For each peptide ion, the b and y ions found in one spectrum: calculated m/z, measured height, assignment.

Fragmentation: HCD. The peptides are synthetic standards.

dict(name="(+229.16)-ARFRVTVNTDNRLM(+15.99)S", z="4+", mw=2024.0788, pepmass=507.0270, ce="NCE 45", mz_array=[106.050,229.158,253.085,254.164,287.187,301.207,320.870,353.892,380.743,391.907,425.589,430.277,457.308,463.932,480.801,501.946,530.335,553.980,587.356,591.674,604.377,636.313,637.880,695.394,751.340,752.415], intensity_array=[30,28,10,38,10,13,44,15,28,57,13,11,5,100,33,34,31,21,74,5,5,30,7,48,13,31], annotation=["y1","b2^2+","y2","b4^3+","b5^3+","b1","b6^3+","b7^3+","b4^2+","b8^3+","b9^3+","b5^2+","b2","b10^3+","b6^2+","b11^3+","b7^2+","b12^3+","b8^2+","b13^3+","b3","y5","b9^2+","b10^2+","y6","b11^2+"])

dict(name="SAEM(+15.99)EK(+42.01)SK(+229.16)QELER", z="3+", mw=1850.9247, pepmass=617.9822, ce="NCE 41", mz_array=[159.076,175.119,288.119,304.162,417.246,516.306,546.288,559.822,644.875,674.347,709.396], intensity_array=[70,94,28,14,37,23,22,100,41,34,51], annotation=["b2","y1","b3","y2","y3","y6^2+","y4","y7^2+","y8^2+","y5","y9^2+"])

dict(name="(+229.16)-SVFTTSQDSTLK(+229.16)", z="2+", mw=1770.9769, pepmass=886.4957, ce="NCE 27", mz_array=[317.202,376.276,416.271,489.360,563.339,590.407,605.330,664.387,677.440,765.434,792.466,852.466,920.525,980.525,1007.557,1095.552,1108.605,1182.584,1209.652,1283.632,1356.721,1396.716,1455.789], intensity_array=[39,77,69,24,51,12,2,32,100,22,19,12,12,8,24,45,17,5,20,7,17,10,4], annotation=["b1","y1","b2","y2","b3","y3","y9^2+","b4","y4","b5","y5","b6","y6","b7","y7","b8","y8","b9","y9","b10","y10","b11","y11"])

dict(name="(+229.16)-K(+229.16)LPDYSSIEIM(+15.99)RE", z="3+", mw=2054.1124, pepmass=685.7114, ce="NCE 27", mz_array=[350.760,456.800,538.331,581.847,625.363,681.905,746.427,802.969,1143.535], intensity_array=[17,100,6,11,11,11,22,6,17], annotation=["b2^2+","b4^2+","b5^2+","b6^2+","b7^2+","b8^2+","b9^2+","b10^2+","y9"])

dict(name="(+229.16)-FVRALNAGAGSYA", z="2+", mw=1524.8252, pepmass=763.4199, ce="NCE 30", mz_array=[253.118,340.150,377.239,465.790,476.307,501.308,525.230,529.819,565.338,593.848,637.364,718.896,816.529,930.572,1001.609,1050.533,1058.631,1129.668,1149.601,1186.689,1273.721], intensity_array=[26,4,6,7,4,5,5,8,20,27,100,70,3,4,3,3,4,8,7,8,15], annotation=["y2","y3","b1","b6^2+","b2","b7^2+","y6","b8^2+","b9^2+","b10^2+","b11^2+","b12^2+","b5","b6","b7","y11","b8","b9","y12","b10","b11"])